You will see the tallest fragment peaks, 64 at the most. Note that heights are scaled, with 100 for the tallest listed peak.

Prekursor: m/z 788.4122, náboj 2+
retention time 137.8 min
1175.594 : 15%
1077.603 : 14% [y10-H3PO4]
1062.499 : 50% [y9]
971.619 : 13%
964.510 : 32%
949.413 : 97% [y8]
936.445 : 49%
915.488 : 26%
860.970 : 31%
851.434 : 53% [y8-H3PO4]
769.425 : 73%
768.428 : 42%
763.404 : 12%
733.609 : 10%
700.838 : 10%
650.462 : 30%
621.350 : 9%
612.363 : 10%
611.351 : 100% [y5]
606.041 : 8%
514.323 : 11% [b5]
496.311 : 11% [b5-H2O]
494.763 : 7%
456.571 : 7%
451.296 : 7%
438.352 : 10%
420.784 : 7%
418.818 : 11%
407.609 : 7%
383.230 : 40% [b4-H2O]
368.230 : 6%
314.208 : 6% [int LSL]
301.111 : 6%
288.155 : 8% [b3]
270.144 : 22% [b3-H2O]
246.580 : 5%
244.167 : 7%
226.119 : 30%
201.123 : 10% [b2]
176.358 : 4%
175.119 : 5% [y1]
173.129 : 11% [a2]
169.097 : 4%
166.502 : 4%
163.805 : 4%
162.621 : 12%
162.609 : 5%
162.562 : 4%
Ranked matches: {"SLSLLLGNS[Phospho]PPLER": "near certain, 99%"}
Mods: phosphorylation on S9 | Elemental formula: C66H115N18O24P | Monoisotopic mass: 1574.8069 Da | From protein: Rabenosyn-5-like (LOC113107809, A0A6P6Q247) | Protein positions: 568-581 | Neutral mass: 1574.810 Da | Order not fixed by the main ion series: S1-L2, G7-S9, P10-E13

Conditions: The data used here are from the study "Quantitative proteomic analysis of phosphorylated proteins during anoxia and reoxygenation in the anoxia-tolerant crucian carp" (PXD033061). The analysed material came from Carassius carassius. The sample: material: brain; extract: phosphopeptides (TiO2 enrichment). Protease used: trypsin. Measured on Q Exactive.